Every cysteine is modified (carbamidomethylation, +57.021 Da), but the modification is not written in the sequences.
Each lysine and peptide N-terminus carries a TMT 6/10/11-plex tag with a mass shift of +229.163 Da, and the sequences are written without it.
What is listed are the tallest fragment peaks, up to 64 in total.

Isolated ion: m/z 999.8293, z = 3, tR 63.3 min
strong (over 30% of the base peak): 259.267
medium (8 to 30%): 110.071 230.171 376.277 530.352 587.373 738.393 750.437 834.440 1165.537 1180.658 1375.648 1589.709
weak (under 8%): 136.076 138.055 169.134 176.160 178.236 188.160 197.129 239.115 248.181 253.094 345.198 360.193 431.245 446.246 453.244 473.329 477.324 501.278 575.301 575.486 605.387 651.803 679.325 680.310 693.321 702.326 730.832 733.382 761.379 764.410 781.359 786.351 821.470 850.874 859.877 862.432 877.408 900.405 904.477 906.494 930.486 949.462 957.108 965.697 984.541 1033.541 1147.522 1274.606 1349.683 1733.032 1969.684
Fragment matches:
* 376.277 = y1
* 530.352 = y3
* 587.373 = y4
* 750.437 = y5
* 821.470 = y6
* 984.541 = y7
* 1180.658 = y9
* 431.245 = b2
* 575.301 = b4
* 761.379 = b5
* 862.432 = b6
* 949.462 = b7
* 1165.537 = b9
* 651.803 = b10²⁺
* 702.326 = b11²⁺
* 730.832 = b12²⁺
* 1589.709 = b13
* 859.877 = b14²⁺
* 1147.522 = b9-H2O
* 693.321 = b11-H2O²⁺
* 786.351 = b13-H2O²⁺
* 850.874 = b14-H2O²⁺
* 900.405 = b15-H2O²⁺
* 733.382 = a5
* 169.134 = int VP-CO
* 197.129 = int VP
* 239.115 = int HT
* 253.094 = int DH
* 360.193 = int PVY
* 110.071 = Imm-H
* 136.076 = Imm-Y
* 230.171 = cleaved tag
Sequence: SNSGWTSTDHTGEEVPVYAYGPGK
Estimated probability: 0.99
Not ruled out: none close
Elemental formula: C127[13C]8H199N31[15N]2O44 | Calculated monoisotopic mass: 2996.4558 Da | Error: +3.4 ppm | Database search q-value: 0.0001 | Measured neutral mass: 2996.466 Da

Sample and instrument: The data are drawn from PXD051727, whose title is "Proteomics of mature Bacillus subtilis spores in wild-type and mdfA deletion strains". This one is from Bacillus subtilis PY79. Sample conditions: strain: PY79; material: mature spores; extract: high pH reversed-phase peptide fraction; fraction: 3. The peptides come from proteins digested with trypsin. Note that the instrument was Orbitrap Fusion.